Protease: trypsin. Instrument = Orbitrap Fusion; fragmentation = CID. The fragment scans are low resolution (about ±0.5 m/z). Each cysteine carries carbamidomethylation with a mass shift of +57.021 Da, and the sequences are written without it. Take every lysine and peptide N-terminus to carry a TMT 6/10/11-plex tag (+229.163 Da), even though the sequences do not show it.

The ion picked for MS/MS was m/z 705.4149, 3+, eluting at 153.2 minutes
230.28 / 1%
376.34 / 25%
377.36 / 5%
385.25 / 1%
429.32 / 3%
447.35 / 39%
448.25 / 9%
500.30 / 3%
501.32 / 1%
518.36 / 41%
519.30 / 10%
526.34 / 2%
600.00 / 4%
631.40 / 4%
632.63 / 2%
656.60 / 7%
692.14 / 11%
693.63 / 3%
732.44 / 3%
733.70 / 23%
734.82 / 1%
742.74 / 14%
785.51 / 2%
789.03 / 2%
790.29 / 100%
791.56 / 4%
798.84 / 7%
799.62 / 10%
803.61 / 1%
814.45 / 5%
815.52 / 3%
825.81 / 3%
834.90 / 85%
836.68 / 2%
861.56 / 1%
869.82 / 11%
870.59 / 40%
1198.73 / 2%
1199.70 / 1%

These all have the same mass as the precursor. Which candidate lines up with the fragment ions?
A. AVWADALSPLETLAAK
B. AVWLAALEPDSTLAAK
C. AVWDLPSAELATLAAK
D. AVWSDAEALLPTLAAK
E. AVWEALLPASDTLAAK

(C)

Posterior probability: 99%
Ion assignments: y1 376.34; y1 13C 377.36; y2-H2O 429.32; y2 447.35; y2 13C 448.25; y3-H2O 500.30; y3-H2O 13C 501.32; y3 518.36; y3 13C 519.30; b9++ 600.00; y4 631.40; b10++ 656.60; b11++ 692.14; y5 732.44; b12-H2O++ 733.70; b12++ 742.74; b13-H2O++ 790.29; b13++ 798.84; b5 814.45; b5 13C 815.52; b14++ 834.90; b15++ 869.82